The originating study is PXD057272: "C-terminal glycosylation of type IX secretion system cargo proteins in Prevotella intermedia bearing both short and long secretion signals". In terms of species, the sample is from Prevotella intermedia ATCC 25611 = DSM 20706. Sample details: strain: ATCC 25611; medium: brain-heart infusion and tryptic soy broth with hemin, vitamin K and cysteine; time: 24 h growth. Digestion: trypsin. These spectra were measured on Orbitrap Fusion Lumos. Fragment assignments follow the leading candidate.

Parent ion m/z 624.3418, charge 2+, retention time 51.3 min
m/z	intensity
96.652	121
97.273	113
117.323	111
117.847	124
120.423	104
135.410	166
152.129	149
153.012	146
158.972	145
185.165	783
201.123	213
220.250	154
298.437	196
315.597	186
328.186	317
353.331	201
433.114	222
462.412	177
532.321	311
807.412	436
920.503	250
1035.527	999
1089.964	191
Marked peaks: a(2)+ (185.17); b(3)+ (328.19); y(4)+ (532.32); y(6)+ (807.41); y(7)+ (920.50); y(8)+ (1035.53)
Best hit: LVDLGW(+31.99)PLFR [uncertain, 40%]
Observed mass: 1246.669 Da